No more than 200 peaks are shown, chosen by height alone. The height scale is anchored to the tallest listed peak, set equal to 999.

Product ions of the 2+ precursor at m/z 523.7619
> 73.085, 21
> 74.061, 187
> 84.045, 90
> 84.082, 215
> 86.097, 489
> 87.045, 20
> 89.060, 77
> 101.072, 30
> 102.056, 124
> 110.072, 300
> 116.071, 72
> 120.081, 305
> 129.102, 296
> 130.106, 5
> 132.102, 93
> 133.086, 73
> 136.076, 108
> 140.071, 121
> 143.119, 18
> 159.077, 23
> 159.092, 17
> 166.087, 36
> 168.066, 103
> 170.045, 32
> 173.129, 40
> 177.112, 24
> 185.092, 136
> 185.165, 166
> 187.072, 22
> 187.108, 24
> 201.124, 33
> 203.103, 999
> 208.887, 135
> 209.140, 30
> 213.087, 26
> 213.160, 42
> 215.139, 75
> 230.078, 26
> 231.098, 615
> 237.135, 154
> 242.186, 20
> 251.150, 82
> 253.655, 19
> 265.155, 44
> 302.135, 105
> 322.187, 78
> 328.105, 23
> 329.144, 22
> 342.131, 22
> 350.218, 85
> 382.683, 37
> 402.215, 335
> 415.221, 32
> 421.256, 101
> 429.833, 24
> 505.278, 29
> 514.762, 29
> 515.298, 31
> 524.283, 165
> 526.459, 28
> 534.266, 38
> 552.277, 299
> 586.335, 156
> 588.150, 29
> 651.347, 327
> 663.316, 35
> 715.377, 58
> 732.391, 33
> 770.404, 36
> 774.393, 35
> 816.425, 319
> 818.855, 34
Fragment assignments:
166.087 y_1
265.155 y_2
402.215 y_3
515.298 y_4
586.335 y_5
715.377 y_6
816.425 y_7
231.098 b_2
213.087 b_2-18
382.683 b_7-18^2
74.061 a_1
203.103 a_2
209.140 internal HV-28
237.135 internal HV
251.150 internal IH
302.135 internal TEA
322.187 internal AIH
350.218 internal IHV
415.221 internal TEAI
421.256 internal AIHV
84.045 E-18 immonium
86.097 L/I immonium
102.056 E immonium
110.072 H immonium
120.081 F immonium
Candidate peptides:
1. TETEAIHVF (0.99)
Chemical formula: C47H71N11O16
Precursor mass error: +1.2 ppm
Intensity explained: 59%
Bonds covered: 7 of 8
Protein match: Mucin-16 (MUC16, Q8WXI7)
Neutral mass: 1045.509 Da

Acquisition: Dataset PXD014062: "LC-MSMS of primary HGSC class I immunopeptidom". The analysed material came from Homo sapiens. Survey of the MHC class I immunopeptidome of primary high-grade serous ovarian cancer tumors to find tumor-specific antigens, including those from non-exonic and aberrantly expressed sequences. Each tumor was analysed separately, with some tumors injected twice; there are no treatment or control groups. Experimental condition: material: ovarian tumor tissue; clinical group: high-grade serous ovarian carcinoma; extract: MHC class I immunoprecipitated peptides (W6/32). Peptides analyzed as is, no protease digest. Which instrument? Q Exactive HF.